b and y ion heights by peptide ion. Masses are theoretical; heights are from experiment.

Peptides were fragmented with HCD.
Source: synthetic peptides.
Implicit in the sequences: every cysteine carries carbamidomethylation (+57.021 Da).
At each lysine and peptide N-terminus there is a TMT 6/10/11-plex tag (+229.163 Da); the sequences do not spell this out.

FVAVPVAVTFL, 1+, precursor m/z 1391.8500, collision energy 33
377.239 (Intensität 18) = b(1)
476.307 (Intensität 27) = b(2)
547.344 (Intensität 100) = b(3)
646.413 (Intensität 87) = b(4)
743.465 (Intensität 4) = b(5)
746.445 (Intensität 5) = y(7)
842.534 (Intensität 12) = b(6)
913.571 (Intensität 13) = b(7)
1012.639 (Intensität 4) = b(8)
1113.687 (Intensität 4) = b(9)
1260.755 (Intensität 6) = b(10)

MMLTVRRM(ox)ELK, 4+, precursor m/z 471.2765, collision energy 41
361.211 (Intensität 98) = b(1)
373.223 (Intensität 13) = b(7)+++
376.276 (Intensität 73) = y(1)
383.223 (Intensität 1) = y(4)++
461.273 (Intensität 3) = y(5)++
465.249 (Intensität 4) = b(9)+++
481.280 (Intensität 11) = b(6)++
489.360 (Intensität 35) = y(2)
492.251 (Intensität 100) = b(2)
539.324 (Intensität 7) = y(6)++
559.330 (Intensität 3) = b(7)++
605.335 (Intensität 38) = b(3)
618.402 (Intensität 16) = y(3)
706.383 (Intensität 14) = b(4)
753.911 (Intensität 10) = b(10)++
805.451 (Intensität 5) = b(5)
921.539 (Intensität 2) = y(5)

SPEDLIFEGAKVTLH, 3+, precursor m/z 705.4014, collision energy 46
156.077 (Intensität 58) = y(1)
269.161 (Intensität 6) = y(2)
317.202 (Intensität 28) = b(1)
370.208 (Intensität 2) = y(3)
543.298 (Intensität 8) = b(3)
658.325 (Intensität 100) = b(4)
771.409 (Intensität 29) = b(5)
823.464 (Intensität 2) = b(11)++
826.535 (Intensität 1) = y(5)
884.493 (Intensität 8) = b(6)
954.593 (Intensität 1) = y(7)
1031.561 (Intensität 1) = b(7)

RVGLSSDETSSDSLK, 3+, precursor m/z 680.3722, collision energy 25
371.742 (Intensität 3) = b(5)++
376.276 (Intensität 39) = y(1)
415.258 (Intensität 2) = b(6)++
433.245 (Intensität 2) = y(6)++
472.772 (Intensität 89) = b(7)++
483.769 (Intensität 2) = y(7)++
489.360 (Intensität 20) = y(2)
537.293 (Intensität 34) = b(8)++
576.392 (Intensität 56) = y(3)
587.817 (Intensität 32) = b(9)++
631.333 (Intensität 33) = b(10)++
674.849 (Intensität 23) = b(11)++
691.419 (Intensität 23) = y(4)
732.362 (Intensität 100) = b(12)++
775.878 (Intensität 29) = b(13)++
778.451 (Intensität 26) = y(5)
832.420 (Intensität 22) = b(14)++
865.483 (Intensität 24) = y(6)
944.536 (Intensität 5) = b(7)
966.531 (Intensität 14) = y(7)
1073.579 (Intensität 7) = b(8)
1095.573 (Intensität 35) = y(8)
1174.627 (Intensität 4) = b(9)
1210.600 (Intensität 3) = y(9)
1261.659 (Intensität 2) = b(10)
1550.750 (Intensität 1) = b(13)

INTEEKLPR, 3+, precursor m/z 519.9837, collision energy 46
175.119 (Intensität 100) = y(1)
272.172 (Intensität 71) = y(2)
343.254 (Intensität 59) = b(1)
371.760 (Intensität 14) = y(4)++
385.256 (Intensität 15) = y(3)
436.282 (Intensität 9) = y(5)++
457.297 (Intensität 60) = b(2)
551.327 (Intensität 13) = y(7)++
558.345 (Intensität 41) = b(3)
587.348 (Intensität 49) = b(6)++
608.348 (Intensität 15) = y(8)++
643.890 (Intensität 5) = b(7)++
687.387 (Intensität 52) = b(4)
742.514 (Intensität 7) = y(4)
816.430 (Intensität 44) = b(5)
871.556 (Intensität 7) = y(5)
1000.599 (Intensität 8) = y(6)
1101.646 (Intensität 12) = y(7)
1215.689 (Intensität 11) = y(8)

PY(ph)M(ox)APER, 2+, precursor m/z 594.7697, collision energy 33
175.119 (Intensität 100) = y(1)
401.214 (Intensität 31) = y(3)
472.251 (Intensität 15) = y(4)
717.288 (Intensität 13) = b(3)
788.325 (Intensität 32) = b(4)
1014.421 (Intensität 30) = b(6)

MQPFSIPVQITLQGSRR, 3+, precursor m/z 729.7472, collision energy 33
175.119 (Intensität 40) = y(1)
361.211 (Intensität 40) = b(1)
489.269 (Intensität 80) = b(2)
627.867 (Intensität 60) = y(11)++
820.422 (Intensität 40) = b(5)
849.986 (Intensität 100) = y(15)++
914.015 (Intensität 40) = y(16)++
933.507 (Intensität 80) = b(6)

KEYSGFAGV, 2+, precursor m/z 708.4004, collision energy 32
118.086 (Intensität 3) = y(1)
175.108 (Intensität 6) = y(2)
246.145 (Intensität 4) = y(3)
393.213 (Intensität 1) = y(4)
483.787 (Intensität 11) = b(4)++
512.297 (Intensität 30) = b(5)++
585.832 (Intensität 92) = b(6)++
587.428 (Intensität 4) = b(1)
621.350 (Intensität 100) = b(7)++
649.861 (Intensität 55) = b(8)++
716.471 (Intensität 4) = b(2)
879.534 (Intensität 2) = b(3)
966.566 (Intensität 3) = b(4)
1023.588 (Intensität 5) = b(5)
1170.656 (Intensität 5) = b(6)
1241.693 (Intensität 2) = b(7)

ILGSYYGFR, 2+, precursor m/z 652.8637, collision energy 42
175.119 (Intensität 100) = y(1)
322.187 (Intensität 8) = y(2)
343.254 (Intensität 95) = b(1)
379.209 (Intensität 15) = y(3)
456.338 (Intensität 39) = b(2)
513.360 (Intensität 34) = b(3)
542.272 (Intensität 17) = y(4)
600.392 (Intensität 92) = b(4)
705.336 (Intensität 10) = y(5)
763.455 (Intensität 59) = b(5)
792.367 (Intensität 8) = y(6)
849.389 (Intensität 38) = y(7)
926.518 (Intensität 17) = b(6)
962.473 (Intensität 61) = y(8)
983.540 (Intensität 21) = b(7)

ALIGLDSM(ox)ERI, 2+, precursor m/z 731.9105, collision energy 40
132.102 (Intensität 2) = y(1)
288.203 (Intensität 26) = y(2)
301.207 (Intensität 100) = b(1)
414.291 (Intensität 92) = b(2)
417.246 (Intensität 12) = y(3)
527.375 (Intensität 45) = b(3)
584.397 (Intensität 40) = b(4)
651.313 (Intensität 9) = y(5)
666.363 (Intensität 1) = b(10)++
697.481 (Intensität 17) = b(5)
812.508 (Intensität 43) = b(6)
899.540 (Intensität 11) = b(7)
936.445 (Intensität 2) = y(8)
1049.530 (Intensität 1) = y(9)

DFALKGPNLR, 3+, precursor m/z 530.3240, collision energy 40
175.119 (Intensität 100) = y(1)
288.203 (Intensität 13) = y(2)
345.197 (Intensität 67) = b(1)
402.246 (Intensität 2) = y(3)
457.293 (Intensität 9) = y(6)++
492.266 (Intensität 42) = b(2)
499.299 (Intensität 15) = y(4)
513.835 (Intensität 10) = y(7)++
517.326 (Intensität 66) = b(5)++
545.837 (Intensität 80) = b(6)++
549.353 (Intensität 15) = y(8)++
556.320 (Intensität 41) = y(5)
563.303 (Intensität 78) = b(3)
594.363 (Intensität 4) = b(7)++
622.887 (Intensität 73) = y(9)++
651.385 (Intensität 75) = b(8)++
676.387 (Intensität 31) = b(4)
707.927 (Intensität 29) = b(9)++
913.578 (Intensität 8) = y(6)
1026.662 (Intensität 5) = y(7)
1090.666 (Intensität 14) = b(6)
1097.699 (Intensität 4) = y(8)

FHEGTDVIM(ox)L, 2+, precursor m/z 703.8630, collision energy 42
279.137 (Intensität 12) = y(2)
377.239 (Intensität 15) = b(1)
401.208 (Intensität 7) = b(5)++
458.722 (Intensität 100) = b(6)++
508.256 (Intensität 4) = b(7)++
514.298 (Intensität 23) = b(2)
643.340 (Intensität 8) = b(3)
700.362 (Intensität 3) = b(4)
801.409 (Intensität 2) = b(5)
916.436 (Intensität 24) = b(6)
1015.505 (Intensität 3) = b(7)